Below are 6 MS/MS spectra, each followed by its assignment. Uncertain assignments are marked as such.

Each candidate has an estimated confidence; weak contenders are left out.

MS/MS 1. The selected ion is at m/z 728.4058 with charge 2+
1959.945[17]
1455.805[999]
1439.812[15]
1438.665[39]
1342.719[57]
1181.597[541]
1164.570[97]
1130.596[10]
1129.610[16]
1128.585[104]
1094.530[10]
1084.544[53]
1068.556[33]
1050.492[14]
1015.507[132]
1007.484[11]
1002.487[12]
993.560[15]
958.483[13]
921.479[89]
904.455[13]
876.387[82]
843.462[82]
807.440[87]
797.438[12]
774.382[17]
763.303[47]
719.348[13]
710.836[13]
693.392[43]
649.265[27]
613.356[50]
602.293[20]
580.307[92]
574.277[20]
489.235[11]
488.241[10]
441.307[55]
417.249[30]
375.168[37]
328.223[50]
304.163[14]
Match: IK[hydroxyisobutyryl]LGDPLLEDTR
Match confidence: 40%
Peak assignments: 843.46 = y(7), 958.48 = y(8), 1015.51 = y(9), 1128.59 = y(10), 1342.72 = y(11), 328.22 = b(2), 441.31 = b(3), 613.36 = b(5), 1455.81 = precursor

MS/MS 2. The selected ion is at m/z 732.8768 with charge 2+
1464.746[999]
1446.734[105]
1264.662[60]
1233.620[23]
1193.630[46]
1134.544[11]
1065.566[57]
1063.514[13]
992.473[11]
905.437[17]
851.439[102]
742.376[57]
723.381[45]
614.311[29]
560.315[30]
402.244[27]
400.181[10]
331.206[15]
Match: AEAQK[hydroxyisobutyryl]QYSAAVGR
Match confidence: 90%
Calculated monoisotopic mass: 1463.7369 Da; Intensity explained: 94%; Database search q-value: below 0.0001; Taxon: Mus musculus
Peak assignments: 331.21 = y(3), 402.24 = y(4), 560.32 = y(6), 723.38 = y(7), 851.44 = y(8), 1065.57 = y(9), 1193.63 = y(10), 1264.66 = y(11), 400.18 = b(4), 614.31 = b(5), 742.38 = b(6), 905.44 = b(7), 992.47 = b(8), 1063.51 = b(9), 1134.54 = b(10), 1233.62 = b(11), 1464.75 = precursor

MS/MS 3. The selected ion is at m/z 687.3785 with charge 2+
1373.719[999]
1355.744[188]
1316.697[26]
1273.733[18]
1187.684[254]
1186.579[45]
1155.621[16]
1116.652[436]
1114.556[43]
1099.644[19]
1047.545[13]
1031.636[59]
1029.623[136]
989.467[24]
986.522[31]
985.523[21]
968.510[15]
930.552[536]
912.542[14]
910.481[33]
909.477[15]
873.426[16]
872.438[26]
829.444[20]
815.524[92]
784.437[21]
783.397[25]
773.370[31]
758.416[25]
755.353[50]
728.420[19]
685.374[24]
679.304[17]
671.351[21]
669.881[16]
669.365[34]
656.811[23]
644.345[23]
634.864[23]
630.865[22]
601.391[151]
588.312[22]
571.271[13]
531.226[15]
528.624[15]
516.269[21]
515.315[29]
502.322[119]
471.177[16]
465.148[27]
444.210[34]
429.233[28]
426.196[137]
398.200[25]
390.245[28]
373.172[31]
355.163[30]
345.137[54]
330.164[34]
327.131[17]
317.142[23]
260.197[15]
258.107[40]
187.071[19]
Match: DAASVDK[hydroxyisobutyryl]VLELK
Match confidence: 90%
Calculated monoisotopic mass: 1372.7450 Da; Intensity explained: 54%; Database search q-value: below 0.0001; Taxon: Mus musculus
Peak assignments: 260.20 = y(2), 502.32 = y(4), 601.39 = y(5), 815.52 = y(6), 930.55 = y(7), 1029.62 = y(8), 515.32 = y(8)++, 1116.65 = y(9), 1187.68 = y(10), 187.07 = b(2), 258.11 = b(3), 345.14 = b(4), 444.21 = b(5), 773.37 = b(7), 872.44 = b(8), 985.52 = b(9), 1114.56 = b(10), 912.54 = y(7)-H2O, 327.13 = b(4)-H2O, 426.20 = b(5)-H2O, 755.35 = b(7)-H2O, 330.16 = int. DK[hydroxyisobutyryl], 373.17 = int. ASVD, 429.23 = int. VDK[hydroxyisobutyryl], 516.27 = int. SVDK[hydroxyisobutyryl]

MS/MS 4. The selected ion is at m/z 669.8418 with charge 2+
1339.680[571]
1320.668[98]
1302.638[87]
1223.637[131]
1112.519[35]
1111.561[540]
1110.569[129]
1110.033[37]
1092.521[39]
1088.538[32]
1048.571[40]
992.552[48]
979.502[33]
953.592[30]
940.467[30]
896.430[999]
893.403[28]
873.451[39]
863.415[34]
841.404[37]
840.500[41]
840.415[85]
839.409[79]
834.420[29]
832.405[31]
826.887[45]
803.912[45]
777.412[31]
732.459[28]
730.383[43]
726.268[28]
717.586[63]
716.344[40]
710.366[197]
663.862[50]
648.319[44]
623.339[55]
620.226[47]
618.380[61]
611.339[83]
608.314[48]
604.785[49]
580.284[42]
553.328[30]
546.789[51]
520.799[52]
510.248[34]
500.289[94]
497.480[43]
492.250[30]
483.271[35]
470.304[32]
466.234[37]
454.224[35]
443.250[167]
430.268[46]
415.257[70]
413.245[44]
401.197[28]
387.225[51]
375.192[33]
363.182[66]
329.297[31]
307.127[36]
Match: DIK[hydroxyisobutyryl]GESLFMGR
Match confidence: 90%
Calculated monoisotopic mass: 1337.6649 Da; Intensity explained: 39%; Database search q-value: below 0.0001; Taxon: Mus musculus
Peak assignments: 363.18 = y(3), 510.25 = y(4), 623.34 = y(5), 710.37 = y(6), 839.41 = y(7), 896.43 = y(8), 1110.57 = y(9), 1223.64 = y(10), 443.25 = b(3), 716.34 = b(6), 546.79 = y(9)-H2O++, 415.26 = a(3), 840.42 = y(7) iso1

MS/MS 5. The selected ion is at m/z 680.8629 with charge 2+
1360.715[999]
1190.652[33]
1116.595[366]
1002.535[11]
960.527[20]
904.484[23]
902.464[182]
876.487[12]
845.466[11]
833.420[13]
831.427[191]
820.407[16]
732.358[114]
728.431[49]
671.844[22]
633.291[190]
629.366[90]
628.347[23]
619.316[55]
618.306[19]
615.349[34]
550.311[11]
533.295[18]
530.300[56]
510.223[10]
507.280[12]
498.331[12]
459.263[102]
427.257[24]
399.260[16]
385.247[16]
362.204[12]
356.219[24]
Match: MIK[hydroxyisobutyryl]AVVPEMEK
Match confidence: 90%
Calculated monoisotopic mass: 1359.7142 Da; Intensity explained: 86%; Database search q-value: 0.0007; Taxon: Mus musculus
Peak assignments: 633.29 = y(5), 732.36 = y(6), 831.43 = y(7), 902.46 = y(8), 1116.60 = y(9), 615.35 = y(10)++, 459.26 = b(3), 530.30 = b(4), 629.37 = b(5), 728.43 = b(6), 1360.72 = precursor, 399.26 = int. IK[hydroxyisobutyryl]A, 498.33 = int. IK[hydroxyisobutyryl]AV

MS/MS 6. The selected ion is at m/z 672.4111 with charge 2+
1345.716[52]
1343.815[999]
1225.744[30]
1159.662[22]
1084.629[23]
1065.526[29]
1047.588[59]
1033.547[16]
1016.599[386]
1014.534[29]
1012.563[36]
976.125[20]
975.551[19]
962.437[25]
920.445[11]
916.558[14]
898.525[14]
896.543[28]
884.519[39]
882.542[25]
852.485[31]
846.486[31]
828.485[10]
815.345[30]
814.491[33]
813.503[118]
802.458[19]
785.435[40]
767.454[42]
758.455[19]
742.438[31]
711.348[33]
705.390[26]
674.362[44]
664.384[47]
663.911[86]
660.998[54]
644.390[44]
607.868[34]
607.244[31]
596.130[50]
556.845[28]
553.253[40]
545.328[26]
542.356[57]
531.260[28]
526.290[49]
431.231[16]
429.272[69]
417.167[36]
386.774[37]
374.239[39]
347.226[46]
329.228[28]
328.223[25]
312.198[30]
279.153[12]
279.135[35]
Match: IK[hydroxyisobutyryl]TIQDLVSLK
Match confidence: 85%
Calculated monoisotopic mass: 1342.8072 Da; Intensity explained: 50%; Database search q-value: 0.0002; Taxon: Mus musculus
Peak assignments: 347.23 = y(3), 1016.60 = y(9), 328.22 = b(2), 429.27 = b(3), 542.36 = b(4), 785.44 = b(6), 898.53 = b(7), 1084.63 = b(9), 1343.82 = precursor

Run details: Species sampled: Mus musculus. The proteins were cleaved with trypsin. The mass spectrometer used for acquisition was timsTOF Pro. Peaks come from MaxQuant's processed lists, in which most multiply charged fragments are given as 1+.